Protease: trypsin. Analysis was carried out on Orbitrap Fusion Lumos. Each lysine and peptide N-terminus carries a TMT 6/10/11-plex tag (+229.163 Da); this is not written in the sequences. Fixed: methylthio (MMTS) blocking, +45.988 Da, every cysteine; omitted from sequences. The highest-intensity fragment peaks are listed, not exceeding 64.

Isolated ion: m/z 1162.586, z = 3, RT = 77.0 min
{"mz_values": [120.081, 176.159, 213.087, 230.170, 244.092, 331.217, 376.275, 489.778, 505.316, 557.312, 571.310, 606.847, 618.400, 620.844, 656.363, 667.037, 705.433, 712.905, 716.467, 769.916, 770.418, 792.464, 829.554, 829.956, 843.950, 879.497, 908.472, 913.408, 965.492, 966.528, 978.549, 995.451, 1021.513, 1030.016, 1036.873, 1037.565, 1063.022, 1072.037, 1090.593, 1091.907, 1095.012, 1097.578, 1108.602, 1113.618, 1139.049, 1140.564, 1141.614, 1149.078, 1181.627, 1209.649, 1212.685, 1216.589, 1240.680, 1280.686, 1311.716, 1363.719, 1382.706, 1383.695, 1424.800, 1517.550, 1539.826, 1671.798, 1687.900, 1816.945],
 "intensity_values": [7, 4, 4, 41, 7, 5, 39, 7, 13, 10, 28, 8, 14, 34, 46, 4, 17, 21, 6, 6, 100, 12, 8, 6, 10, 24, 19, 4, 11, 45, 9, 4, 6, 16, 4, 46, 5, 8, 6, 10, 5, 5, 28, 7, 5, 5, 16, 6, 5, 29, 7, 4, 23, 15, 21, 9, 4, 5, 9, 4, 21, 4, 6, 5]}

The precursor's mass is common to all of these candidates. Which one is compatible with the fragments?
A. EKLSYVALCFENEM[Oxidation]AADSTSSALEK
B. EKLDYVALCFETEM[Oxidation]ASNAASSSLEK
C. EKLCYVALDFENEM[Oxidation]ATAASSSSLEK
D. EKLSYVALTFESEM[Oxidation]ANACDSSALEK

Best fit: C
Number of matched b and y ions: 6 for A, 12 for B, 30 for C and 7 for D.

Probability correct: 99%
Marked peaks:
mz,ion
120.08,immonium F
230.17,whole tag
244.09,int. EN
331.22,a1
376.28,y1
489.78,b4 2+
505.32,y2
571.31,b5 2+
618.40,y3
620.84,b6 2+
656.36,b7 2+
705.43,y4
712.91,b8 2+
716.47,b2
770.42,b9 2+
792.46,y5
829.55,b3
843.95,b10 2+
879.50,y6
908.47,b11 2+
965.49,b12 2+
966.53,y7
978.55,b4
1030.02,b13 2+
1037.57,y8
1090.59,y9-H2O
1095.01,b14-NH3 2+
1108.60,y9
1113.62,a5
1139.05,b15 2+
1141.61,b5
1209.65,y10
1212.69,a6
1216.59,b17-NH3 2+
1240.68,b6
1280.69,y11
1311.72,b7
1363.72,y12-CH4SO
1424.80,b8
1539.83,b9